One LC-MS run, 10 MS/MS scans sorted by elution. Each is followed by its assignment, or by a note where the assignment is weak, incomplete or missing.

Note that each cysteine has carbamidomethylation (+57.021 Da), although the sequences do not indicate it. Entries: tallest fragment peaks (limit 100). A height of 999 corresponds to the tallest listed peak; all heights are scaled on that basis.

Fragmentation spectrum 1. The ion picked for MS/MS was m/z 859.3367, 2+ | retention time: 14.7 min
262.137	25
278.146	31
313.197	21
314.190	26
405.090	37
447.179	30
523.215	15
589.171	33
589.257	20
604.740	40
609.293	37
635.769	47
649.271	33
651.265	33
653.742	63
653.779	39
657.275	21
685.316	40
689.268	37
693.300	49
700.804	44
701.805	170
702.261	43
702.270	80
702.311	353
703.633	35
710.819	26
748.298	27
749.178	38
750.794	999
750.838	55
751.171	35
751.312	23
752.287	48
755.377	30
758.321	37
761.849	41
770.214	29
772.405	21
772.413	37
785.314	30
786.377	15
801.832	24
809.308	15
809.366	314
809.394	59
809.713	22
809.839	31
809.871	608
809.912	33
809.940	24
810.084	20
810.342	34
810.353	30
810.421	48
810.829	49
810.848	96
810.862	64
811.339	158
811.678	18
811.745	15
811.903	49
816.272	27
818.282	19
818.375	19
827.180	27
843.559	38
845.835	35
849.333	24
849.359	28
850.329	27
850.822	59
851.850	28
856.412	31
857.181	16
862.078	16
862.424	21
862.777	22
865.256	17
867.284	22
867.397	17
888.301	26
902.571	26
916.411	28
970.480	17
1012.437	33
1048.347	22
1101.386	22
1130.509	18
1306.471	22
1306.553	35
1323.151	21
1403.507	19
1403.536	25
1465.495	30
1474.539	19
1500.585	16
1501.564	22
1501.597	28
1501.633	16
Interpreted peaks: precursor-NH3(2+) = 850.822, y11(2+) = 702.261, precursor-H3PO4(2+) = 810.342, precursor-H2O(2+) = 850.329, b8 = 1048.347, y11 = 1403.507, b6 = 818.282, y12 = 1474.539
Proposed peptide: SRAEMY[Phospho]DDVHSDGR
Estimated confidence: 90%
Runners-up: none in contention
Elemental formula: C65H101N22O29PS | Share of listed intensity explained: 4% | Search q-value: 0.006 | Protein match: SURP and G-patch domain-containing protein 2 (SUGP2, Q8IX01)

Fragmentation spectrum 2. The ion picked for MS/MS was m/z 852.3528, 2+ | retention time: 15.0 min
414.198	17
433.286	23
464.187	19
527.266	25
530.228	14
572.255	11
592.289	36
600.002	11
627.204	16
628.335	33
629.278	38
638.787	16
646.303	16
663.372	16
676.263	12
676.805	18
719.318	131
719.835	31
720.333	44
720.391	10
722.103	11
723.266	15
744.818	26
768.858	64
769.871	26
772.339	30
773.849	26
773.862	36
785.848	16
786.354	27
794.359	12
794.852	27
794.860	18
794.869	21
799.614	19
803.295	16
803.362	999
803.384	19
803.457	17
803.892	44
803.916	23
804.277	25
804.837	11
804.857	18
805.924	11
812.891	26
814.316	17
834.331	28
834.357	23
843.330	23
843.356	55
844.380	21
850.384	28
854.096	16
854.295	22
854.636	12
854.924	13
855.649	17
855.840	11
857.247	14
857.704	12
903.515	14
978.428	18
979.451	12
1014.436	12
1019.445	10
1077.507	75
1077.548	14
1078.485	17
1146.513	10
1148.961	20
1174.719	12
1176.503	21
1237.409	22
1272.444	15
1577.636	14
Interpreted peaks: precursor-H3PO4(2+) = 803.362, y12(2+) = 719.318, y8 = 1077.507, y13(2+) = 768.858, precursor-H2O(2+) = 843.356, y4 = 592.289, y6 = 850.384, y7 = 978.428, b5-H3PO4 = 414.198, b6 = 627.204, y10-NH3(2+) = 638.787, b11 = 1272.444, b10-H3PO4 = 1014.436
Proposed peptide: S[Phospho]VSGTDVQEECREK
Estimated confidence: 99%
Runners-up: none in contention
Elemental formula: C63H107N20O31PS | Share of listed intensity explained: 55% | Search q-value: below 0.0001 | Protein match: Nuclear autoantigenic sperm protein (NASP, P49321)

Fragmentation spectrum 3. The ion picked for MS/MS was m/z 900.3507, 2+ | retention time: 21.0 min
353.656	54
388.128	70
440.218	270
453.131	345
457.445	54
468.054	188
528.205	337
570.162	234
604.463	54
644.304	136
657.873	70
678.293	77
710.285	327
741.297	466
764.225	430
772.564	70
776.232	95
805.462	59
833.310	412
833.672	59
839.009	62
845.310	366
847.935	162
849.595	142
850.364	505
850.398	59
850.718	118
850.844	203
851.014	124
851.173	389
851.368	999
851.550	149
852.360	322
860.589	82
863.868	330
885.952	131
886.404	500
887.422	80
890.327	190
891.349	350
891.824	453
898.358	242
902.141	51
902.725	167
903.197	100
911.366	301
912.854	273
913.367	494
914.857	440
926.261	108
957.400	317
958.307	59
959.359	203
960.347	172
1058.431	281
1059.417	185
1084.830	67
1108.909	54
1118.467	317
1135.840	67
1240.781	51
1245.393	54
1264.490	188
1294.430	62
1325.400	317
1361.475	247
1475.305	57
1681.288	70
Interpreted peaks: precursor-H3PO4(2+) = 851.368, precursor-NH3(2+) = 891.824, y5 = 845.310, precursor-H2O(2+) = 891.349, b10 = 1118.467, y8 = 1058.431, b11 = 1361.475, b8 = 898.358, int. YY[Phospho]Y = 570.162, y7 = 959.359, b6-H3PO4 = 644.304
Proposed peptide: TTRTS[Phospho]DVGGYY[Phospho]YEK
Estimated confidence: 30%
Runners-up: T[Phospho]TRTSDVGGYY[Phospho]YEK - 10%; TTRT[Phospho]SDVGGYY[Phospho]YEK - 10%; TT[Phospho]RTSDVGGYY[Phospho]YEK - 10%

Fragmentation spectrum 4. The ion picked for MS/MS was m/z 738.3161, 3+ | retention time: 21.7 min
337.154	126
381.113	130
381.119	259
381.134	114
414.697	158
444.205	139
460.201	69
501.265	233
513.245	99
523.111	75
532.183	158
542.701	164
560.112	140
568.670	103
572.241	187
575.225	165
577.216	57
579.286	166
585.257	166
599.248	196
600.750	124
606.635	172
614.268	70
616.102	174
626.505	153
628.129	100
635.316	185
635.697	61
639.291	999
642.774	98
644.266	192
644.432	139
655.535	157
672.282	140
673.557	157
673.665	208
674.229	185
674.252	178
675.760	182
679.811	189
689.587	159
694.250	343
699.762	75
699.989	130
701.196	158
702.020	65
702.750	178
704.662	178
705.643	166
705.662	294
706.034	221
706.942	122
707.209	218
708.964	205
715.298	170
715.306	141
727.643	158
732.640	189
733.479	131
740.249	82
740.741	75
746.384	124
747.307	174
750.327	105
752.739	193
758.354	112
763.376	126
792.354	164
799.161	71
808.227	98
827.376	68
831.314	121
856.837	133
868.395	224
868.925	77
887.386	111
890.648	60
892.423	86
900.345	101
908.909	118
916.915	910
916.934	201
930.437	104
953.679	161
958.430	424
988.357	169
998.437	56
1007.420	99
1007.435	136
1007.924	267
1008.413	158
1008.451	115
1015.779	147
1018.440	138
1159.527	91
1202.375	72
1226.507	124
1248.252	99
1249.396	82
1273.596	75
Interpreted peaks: y17(2+) = 916.915, y18-H3PO4(2+) = 958.430, precursor-H3PO4(3+) = 705.662, b3 = 381.119, y4 = 501.265, y16(2+) = 868.395, y10(2+) = 599.248, y5-NH3 = 644.266, precursor-NH3(3+) = 732.640, b5 = 575.225, b16(2+) = 856.837, y6 = 758.354, y18(2+) = 1007.420, y11(2+) = 642.774, y7-H3PO4 = 827.376, b10-H2O = 998.437
Proposed peptide: AQT[Phospho]PPGPSLSGSKS[Phospho]PCPQEK
Estimated confidence: 70%
Runners-up: AQT[Phospho]PPGPSLSGS[Phospho]KSPCPQEK - 10%; AQT[Phospho]PPGPSLS[Phospho]GSKSPCPQEK - 10%
Protein match: Serine/arginine repetitive matrix protein 2 (SRRM2, Q9UQ35)

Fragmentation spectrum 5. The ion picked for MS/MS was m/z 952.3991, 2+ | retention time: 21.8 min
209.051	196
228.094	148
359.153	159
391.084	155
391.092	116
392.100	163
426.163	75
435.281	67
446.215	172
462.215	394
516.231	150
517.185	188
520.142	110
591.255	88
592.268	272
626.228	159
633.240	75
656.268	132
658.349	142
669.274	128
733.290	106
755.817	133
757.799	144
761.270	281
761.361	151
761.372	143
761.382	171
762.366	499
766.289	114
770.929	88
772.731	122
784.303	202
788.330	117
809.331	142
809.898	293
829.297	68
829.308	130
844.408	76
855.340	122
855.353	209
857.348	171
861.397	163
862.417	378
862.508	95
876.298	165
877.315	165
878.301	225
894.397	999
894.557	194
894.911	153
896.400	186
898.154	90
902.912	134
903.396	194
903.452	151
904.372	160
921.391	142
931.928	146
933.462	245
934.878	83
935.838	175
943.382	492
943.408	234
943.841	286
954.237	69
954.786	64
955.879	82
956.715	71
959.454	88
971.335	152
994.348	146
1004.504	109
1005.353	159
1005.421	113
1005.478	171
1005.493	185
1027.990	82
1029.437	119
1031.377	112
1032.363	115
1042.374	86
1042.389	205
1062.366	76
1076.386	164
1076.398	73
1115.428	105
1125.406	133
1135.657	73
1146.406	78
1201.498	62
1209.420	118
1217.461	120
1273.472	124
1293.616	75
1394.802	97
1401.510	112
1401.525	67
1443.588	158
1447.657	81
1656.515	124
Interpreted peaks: precursor-H2O(2+) = 943.382, y4 = 462.215, y8 = 862.417, y9 = 933.462, precursor-H3PO4(2+) = 903.396, b4 = 359.153, b10 = 971.335, y7 = 761.372, b12-H2O = 1125.406, y10 = 1004.504, y5 = 591.255, b11 = 1042.374, y15-H3PO4 = 1447.657, y8-H2O = 844.408
Proposed peptide: GTEAS[Phospho]SGTEAATGLEGEEK
Estimated confidence: 55%
Runners-up: GTEASS[Phospho]GTEAATGLEGEEK - 20%; GTEASSGT[Phospho]EAATGLEGEEK - 15%
Protein match: pre-rRNA 2'-O-ribose RNA methyltransferase FTSJ3 (FTSJ3, Q8IY81)

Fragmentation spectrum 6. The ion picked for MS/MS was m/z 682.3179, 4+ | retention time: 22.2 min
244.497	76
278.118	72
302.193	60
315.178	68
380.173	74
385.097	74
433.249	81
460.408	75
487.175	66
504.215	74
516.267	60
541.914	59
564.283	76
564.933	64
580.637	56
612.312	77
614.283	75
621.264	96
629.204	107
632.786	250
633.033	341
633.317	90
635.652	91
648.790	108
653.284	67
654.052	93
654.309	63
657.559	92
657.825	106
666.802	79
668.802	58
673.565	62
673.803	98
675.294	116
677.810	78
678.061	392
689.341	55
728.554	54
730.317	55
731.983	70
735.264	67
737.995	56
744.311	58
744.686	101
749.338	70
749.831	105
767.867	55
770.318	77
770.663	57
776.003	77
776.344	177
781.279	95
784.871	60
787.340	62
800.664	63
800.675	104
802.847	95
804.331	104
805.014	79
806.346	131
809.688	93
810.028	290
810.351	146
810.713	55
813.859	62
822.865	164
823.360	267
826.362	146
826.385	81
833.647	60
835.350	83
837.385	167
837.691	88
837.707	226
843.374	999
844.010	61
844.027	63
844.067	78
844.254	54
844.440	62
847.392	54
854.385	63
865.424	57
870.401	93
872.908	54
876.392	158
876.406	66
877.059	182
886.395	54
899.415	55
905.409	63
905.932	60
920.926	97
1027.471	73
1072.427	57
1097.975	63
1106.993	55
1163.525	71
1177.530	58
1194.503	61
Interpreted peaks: y19(3+) = 843.374, precursor-NH3(4+) = 678.061, y12(2+) 13C = 823.360, y17(3+) 13C = 776.344, y12(2+) = 822.865, y20(3+) = 876.392, y4 = 675.294, precursor-H3PO4(4+) = 657.825, y5 = 804.331, y14(2+) = 920.926, y18(3+) = 809.688, precursor-H2O(4+) = 677.810, y17(3+) = 776.003, y14(3+) = 614.283, y17(2+) = 1163.525, y9-NH3(2+) = 653.284, b15(2+) = 905.409, y16-NH3(2+) = 1097.975, y11(2+) = 787.340, y12-H2O(2+) = 813.859, y8 = 1194.503, y16(3+) = 737.995, y10(2+) = 730.317, y6-H2O = 899.415, b7 = 886.395
Proposed peptide: VVTTNY[Phospho]KPVANHQYNIEY[Phospho]ERK
Estimated confidence: 90%
Runners-up: none in contention
Elemental formula: C115H178N32O41P2 | Share of listed intensity explained: 35% | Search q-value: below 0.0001 | Protein match: General transcription factor IIF subunit 2 (GTF2F2, P13984)

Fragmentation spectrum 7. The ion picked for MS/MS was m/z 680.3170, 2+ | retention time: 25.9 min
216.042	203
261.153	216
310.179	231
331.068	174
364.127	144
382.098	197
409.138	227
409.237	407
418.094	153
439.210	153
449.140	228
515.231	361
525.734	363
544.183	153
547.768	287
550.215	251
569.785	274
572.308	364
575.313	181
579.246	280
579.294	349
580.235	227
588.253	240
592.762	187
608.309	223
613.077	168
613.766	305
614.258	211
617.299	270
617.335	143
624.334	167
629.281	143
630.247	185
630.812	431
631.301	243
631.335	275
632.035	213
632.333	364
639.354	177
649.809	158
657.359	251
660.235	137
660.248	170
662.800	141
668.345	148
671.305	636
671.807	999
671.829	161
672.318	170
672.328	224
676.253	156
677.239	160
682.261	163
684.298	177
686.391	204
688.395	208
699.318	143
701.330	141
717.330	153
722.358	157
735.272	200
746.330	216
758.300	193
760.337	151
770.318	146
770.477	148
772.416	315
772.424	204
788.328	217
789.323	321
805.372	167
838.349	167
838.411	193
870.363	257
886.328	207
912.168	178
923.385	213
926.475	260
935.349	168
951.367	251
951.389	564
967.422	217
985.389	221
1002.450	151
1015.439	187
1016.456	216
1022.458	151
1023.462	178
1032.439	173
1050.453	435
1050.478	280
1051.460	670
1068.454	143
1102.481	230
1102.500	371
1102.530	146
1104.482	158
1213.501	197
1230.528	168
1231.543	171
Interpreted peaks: precursor-NH3(2+) = 671.807, precursor-H2O(2+) = 671.305, b7 = 951.389, b8 = 1050.453, y3 = 409.237, y4 = 572.308, b8(2+) = 525.734, precursor-H3PO4(2+) = 631.335, y2 = 310.179, y8 = 1102.481, b6 = 788.328, a7 = 923.385, y6 = 772.424, Imm-Y(ph) = 216.042, b9 = 1213.501, y7 = 1015.439, a8 13C = 1023.462, b8-H2O = 1032.439, y9 = 1231.543, a8 = 1022.458, b6-H2O = 770.318
Proposed peptide: KESY[Phospho]SIYVYK
Estimated confidence: 99%
Runners-up: none in contention
Elemental formula: C61H91N12O21P | Share of listed intensity explained: 28% | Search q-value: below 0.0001

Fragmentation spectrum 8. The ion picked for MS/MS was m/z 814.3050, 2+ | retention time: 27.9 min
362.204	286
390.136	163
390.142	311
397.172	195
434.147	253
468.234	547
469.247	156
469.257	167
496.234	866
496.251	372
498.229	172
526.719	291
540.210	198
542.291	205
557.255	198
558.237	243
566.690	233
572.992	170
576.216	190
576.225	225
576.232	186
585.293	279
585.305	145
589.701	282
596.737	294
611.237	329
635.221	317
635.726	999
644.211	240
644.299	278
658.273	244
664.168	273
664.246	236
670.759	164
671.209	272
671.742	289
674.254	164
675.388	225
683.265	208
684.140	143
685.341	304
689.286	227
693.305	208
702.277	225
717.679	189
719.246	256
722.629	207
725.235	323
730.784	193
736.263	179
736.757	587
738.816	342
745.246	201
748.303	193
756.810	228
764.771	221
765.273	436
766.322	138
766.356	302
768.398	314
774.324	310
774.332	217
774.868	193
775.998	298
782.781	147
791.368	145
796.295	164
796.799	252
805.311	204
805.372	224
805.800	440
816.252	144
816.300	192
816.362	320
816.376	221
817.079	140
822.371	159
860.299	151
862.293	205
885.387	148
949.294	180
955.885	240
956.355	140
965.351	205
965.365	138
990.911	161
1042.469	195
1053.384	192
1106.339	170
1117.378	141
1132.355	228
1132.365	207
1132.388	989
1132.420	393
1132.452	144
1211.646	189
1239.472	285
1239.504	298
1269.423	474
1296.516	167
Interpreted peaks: y7 = 1132.388, b5 = 496.234, y8 = 1269.423, precursor-NH3(2+) = 805.800, y8(2+) = 635.221, y2 = 390.142, y7(2+) = 566.690, y3 = 576.225, y11(2+) = 764.771, precursor-H2O(2+) = 805.311, y10(2+) = 736.263, b8 = 965.365
Proposed peptide: VGMAHPY[Phospho]ESWY[Phospho]K
Estimated confidence: 90%
Runners-up: VGMAHPYES[Phospho]WY[Phospho]K - 5%
Elemental formula: C69H96N16O24P2S | Share of listed intensity explained: 18% | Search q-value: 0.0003 | Protein match: Transcription factor Sp9 (SP9, P0CG40)

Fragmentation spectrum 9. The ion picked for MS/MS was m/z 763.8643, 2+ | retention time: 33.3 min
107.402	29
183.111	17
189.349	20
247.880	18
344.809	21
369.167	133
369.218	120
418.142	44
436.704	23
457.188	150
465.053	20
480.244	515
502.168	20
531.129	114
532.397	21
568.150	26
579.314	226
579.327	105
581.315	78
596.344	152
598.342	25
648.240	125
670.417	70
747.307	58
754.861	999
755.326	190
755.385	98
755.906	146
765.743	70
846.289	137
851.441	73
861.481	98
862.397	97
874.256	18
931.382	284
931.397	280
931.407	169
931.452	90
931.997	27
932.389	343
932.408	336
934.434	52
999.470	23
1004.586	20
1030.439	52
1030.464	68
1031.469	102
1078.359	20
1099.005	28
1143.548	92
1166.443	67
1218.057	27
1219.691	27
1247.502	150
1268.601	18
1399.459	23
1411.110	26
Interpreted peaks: precursor-H2O(2+) = 754.861, b5-NH3 = 480.244, y7 = 931.397, b6-NH3 = 579.314, b6 = 596.344, y4 = 648.240, b9-H2O = 861.481, y9 = 1143.548, y8 = 1030.464, y5 = 747.307
Proposed peptide: QPSALVPSVTEY[Phospho]R
Estimated confidence: 99%
Runners-up: none in contention
Elemental formula: C64H104N17O24P | Share of listed intensity explained: 41% | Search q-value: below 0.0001 | Protein match: Myb-related protein B (MYBL2, P10244)

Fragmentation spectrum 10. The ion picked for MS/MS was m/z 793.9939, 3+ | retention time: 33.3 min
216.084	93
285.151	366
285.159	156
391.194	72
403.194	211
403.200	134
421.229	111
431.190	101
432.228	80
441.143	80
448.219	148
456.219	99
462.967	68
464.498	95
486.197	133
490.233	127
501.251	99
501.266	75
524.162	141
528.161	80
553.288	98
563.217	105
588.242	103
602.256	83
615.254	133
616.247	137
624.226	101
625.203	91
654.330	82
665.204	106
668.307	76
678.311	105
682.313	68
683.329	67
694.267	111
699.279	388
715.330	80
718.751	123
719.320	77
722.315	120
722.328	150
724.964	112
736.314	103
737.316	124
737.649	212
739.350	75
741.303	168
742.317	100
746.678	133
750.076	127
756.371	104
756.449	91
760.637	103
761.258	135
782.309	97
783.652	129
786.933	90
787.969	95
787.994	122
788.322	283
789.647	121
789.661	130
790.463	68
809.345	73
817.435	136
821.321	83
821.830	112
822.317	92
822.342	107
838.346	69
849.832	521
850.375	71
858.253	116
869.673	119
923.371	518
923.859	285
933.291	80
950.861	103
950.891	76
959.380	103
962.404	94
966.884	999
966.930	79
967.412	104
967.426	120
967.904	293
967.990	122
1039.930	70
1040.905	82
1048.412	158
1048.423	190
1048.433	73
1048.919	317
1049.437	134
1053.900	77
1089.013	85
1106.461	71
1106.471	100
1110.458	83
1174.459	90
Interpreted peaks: y17(2+) = 966.884, y15(2+) = 849.832, y16(2+) = 923.371, y18(3+) = 699.279, y18(2+) 13C = 1048.919, precursor-NH3(3+) = 788.322, y13(2+) = 741.303, y18(2+) = 1048.412, b3 = 285.159, b4 = 448.219, precursor-H2O(3+) = 787.994, b7-NH3 = 722.315, b4-NH3 = 431.190, y14(2+) = 821.321, b7 = 739.350, b6 = 682.313
Proposed peptide: GNLYSFGCPEY[Phospho]GQLGHNSDGK
Estimated confidence: 90%
Runners-up: none in contention
Elemental formula: C99H143N28O37PS | Share of listed intensity explained: 31% | Protein match: Protein RCC2 (RCC2, Q9P258)

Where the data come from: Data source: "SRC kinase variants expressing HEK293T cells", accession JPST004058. Organism: Homo sapiens. The sample: strain: HEK293T; material: cell lysate; extract: TiO2 phosphopeptide enrichment. Cleaved with trypsin.